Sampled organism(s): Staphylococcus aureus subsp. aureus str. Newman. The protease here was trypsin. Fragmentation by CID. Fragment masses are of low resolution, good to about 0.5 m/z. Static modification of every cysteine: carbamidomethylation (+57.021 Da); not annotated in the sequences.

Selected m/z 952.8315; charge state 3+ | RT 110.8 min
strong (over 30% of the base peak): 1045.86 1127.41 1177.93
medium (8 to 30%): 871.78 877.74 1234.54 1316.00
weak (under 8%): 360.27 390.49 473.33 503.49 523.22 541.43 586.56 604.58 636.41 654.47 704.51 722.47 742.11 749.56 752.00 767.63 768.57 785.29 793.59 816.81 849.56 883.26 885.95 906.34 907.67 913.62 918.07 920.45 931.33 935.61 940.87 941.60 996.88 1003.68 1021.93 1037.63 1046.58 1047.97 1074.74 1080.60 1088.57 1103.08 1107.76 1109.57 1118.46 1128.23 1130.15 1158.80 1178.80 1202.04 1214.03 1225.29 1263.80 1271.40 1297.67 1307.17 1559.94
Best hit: LIYLTYPNNPTGSTATKEVFDEAIAK 90%
Modified residues: none
Elemental formula: C130H202N30O42
Theoretical neutral mass: 2855.4593 Da
Mass error: +4.7 ppm
Bond coverage: 6 of 25
Protein match: Aminotransferase (NWMN_2460, A0A0H3KF73)
Residues: 164-189
Species: Staphylococcus aureus
Measured neutral mass: 2855.473 Da
Stretches of unproven order: P7-N9, P10-K26
Ions assigned:
mz,ion
883.26,y17^2+
1045.86,y20^2+
1127.41,y21^2+
1177.93,y22^2+
1234.54,y23^2+
1316.00,y24^2+
877.74,y24^3+
767.63,b6
749.56,b6-H2O
871.78,y24-H2O^3+ or y24-NH3^3+
768.57,b6 13C